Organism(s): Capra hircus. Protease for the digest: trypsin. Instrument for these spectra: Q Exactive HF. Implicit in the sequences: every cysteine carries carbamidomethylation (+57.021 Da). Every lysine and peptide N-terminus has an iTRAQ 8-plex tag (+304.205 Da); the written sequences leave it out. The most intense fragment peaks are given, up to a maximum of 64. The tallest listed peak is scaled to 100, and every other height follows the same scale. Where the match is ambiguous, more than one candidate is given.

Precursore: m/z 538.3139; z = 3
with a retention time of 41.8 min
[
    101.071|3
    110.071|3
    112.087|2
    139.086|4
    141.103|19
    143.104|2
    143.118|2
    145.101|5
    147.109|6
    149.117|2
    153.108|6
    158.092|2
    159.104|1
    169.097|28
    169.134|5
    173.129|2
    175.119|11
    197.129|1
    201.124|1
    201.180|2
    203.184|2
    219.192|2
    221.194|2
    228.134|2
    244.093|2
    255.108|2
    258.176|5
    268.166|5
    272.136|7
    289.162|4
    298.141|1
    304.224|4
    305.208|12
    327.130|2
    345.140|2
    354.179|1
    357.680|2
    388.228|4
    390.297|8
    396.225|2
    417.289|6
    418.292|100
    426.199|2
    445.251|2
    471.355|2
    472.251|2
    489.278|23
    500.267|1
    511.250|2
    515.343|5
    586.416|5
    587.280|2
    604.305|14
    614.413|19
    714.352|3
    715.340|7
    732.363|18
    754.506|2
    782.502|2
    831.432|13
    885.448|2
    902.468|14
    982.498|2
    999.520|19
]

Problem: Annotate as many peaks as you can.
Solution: 175.119 y_1; 289.162 y_2; 388.228 y_3; 489.278 y_4; 604.305 y_5; 732.363 y_6; 831.432 y_7; 902.468 y_8; 999.520 y_9; 500.267 y_9^2; 418.292 b_1; 515.343 b_2; 614.413 b_3; 782.502 b_5; 158.092 y_1-17; 272.136 y_2-17; 472.251 y_4-17; 587.280 y_5-17; 714.352 y_6-18; 715.340 y_6-17; 357.680 y_6-18^2; 885.448 y_8-17; 982.498 y_9-17; 390.297 a_1; 586.416 a_3; 141.103 internal PA-28; 169.097 internal PA; 169.134 internal PV-28; 173.129 internal TV-28; 197.129 internal PV; 201.124 internal TV; 228.134 internal VQ; 244.093 internal QD; 268.166 internal VPA; 327.130 internal QDT-18; 345.140 internal QDT; 396.225 internal PAVQ; 511.250 internal PAVQD; 101.071 imm. Q; 112.087 imm. R-17

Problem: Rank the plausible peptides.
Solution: LPVPAVQDTVNR
P(correct): 0.99

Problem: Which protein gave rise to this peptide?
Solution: Carnitine O-palmitoyltransferase 1, muscle isoform (A0A8C2S840), residues 174 to 185; number of other genes with the same peptide: 10.

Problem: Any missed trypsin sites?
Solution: None were missed.